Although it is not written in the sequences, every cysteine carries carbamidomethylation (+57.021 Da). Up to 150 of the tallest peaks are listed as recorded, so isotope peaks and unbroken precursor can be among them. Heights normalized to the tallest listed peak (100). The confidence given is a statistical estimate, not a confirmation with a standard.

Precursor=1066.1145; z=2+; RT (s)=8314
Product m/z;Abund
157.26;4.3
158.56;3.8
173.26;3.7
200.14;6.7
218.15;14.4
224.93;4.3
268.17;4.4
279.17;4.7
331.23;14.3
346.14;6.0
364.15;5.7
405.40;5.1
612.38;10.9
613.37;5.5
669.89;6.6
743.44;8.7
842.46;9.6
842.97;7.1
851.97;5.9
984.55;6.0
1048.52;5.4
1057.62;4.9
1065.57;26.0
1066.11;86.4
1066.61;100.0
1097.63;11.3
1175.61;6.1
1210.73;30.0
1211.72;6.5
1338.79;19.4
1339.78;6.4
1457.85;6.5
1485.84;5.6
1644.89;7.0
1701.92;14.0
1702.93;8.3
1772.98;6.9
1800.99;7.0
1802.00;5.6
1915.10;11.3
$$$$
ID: LTALGRPQFLLQFSEVLAK
Probability correct: 99%
Elemental formula: C100H163N25O26
Calculated monoisotopic mass: 2130.2201 Da
Error: -2.7 ppm
Bonds covered: 9 of 18
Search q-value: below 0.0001
Protein match: Proline dehydrogenase 1, mitochondrial (PRODH, O43272)
Protein's organism: Homo sapiens
Order not fixed by the main ion series: L1-R6, P7-F9, S14-E15, A18-K19
Matched peaks:
y(2)	218.15
y(3)	331.23
b(6)	612.38
b(9)	984.55
b(10)	1097.63
b(11)	1210.73
b(12)	1338.79
b(12)^2	669.89
b(13)	1485.84
b(13)^2	743.44
b(15)	1701.92
b(16)	1800.99
y(2)-H2O	200.14
b(3)-H2O	268.17
b(15)-H2O^2	842.46
a(13)	1457.85
prec-NH3^2	1057.62
prec^2	1066.11
int. FSE-H2O	346.14
int. FSE	364.15
b(15)-H2O^2 13C	842.97
prec^2 13C	1066.61
b(15) 13C	1702.93
b(16) 13C	1802.00

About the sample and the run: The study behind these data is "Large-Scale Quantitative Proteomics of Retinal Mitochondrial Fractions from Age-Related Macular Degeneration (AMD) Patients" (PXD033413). Sampled organism(s): Homo sapiens. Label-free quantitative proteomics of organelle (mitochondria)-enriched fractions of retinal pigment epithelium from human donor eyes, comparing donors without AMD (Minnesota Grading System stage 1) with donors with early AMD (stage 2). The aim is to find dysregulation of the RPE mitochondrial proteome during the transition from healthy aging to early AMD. Sample details: material: retinal pigment epithelium, organelle-enriched fraction; clinical group: no AMD (Minnesota Grading System stage 1). Enzyme used for proteolysis: trypsin. What were the spectra measured on? Orbitrap Fusion Lumos.